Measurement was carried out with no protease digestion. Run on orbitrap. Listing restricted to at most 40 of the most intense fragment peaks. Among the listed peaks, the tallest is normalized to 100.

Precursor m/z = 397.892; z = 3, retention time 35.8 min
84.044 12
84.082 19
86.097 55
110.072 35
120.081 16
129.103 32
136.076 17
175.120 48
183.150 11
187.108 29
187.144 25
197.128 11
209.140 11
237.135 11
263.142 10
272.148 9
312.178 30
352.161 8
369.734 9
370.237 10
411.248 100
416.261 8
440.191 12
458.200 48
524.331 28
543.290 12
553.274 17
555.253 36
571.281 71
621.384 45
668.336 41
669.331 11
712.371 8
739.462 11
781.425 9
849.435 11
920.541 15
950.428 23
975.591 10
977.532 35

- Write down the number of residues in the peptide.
  10 residues in total.

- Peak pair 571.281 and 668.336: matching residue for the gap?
  A gap of 97.055 fits proline (P), residue mass 97.053.

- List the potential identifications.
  {"EGRDIPIVHR": 0.99}

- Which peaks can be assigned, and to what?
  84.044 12 Imm-E-18
84.082 19 ?
86.097 55 Imm-L/I
110.072 35 Imm-H
120.081 16 ?
129.103 32 ?
136.076 17 ?
175.120 48 y(1)
183.150 11 ?
187.108 29 ?
187.144 25 ?
197.128 11 ?
209.140 11 internal VH-28
237.135 11 internal VH
263.142 10 ?
272.148 9 ?
312.178 30 y(2)
352.161 8 ?
369.734 9 ?
370.237 10 ?
411.248 100 y(3)
416.261 8 ?
440.191 12 b(4)-18
458.200 48 b(4)
524.331 28 y(4)
543.290 12 a(5)
553.274 17 b(5)-18
555.253 36 ?
571.281 71 b(5)
621.384 45 y(5)
668.336 41 b(6)
669.331 11 ?
712.371 8 ?
739.462 11 ?
781.425 9 b(7)
849.435 11 ?
920.541 15 ?
950.428 23 ?
975.591 10 ?
977.532 35 ?

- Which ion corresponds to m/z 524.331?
  m/z 524.331 is y(4): the last 4 residues (IVHR), charge 1+.

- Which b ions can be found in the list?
  b4, b5, b6 and b7.

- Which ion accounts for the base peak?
  The signal at m/z 411.248 corresponds to y(3), namely the last 3 residues (VHR), charge 1+.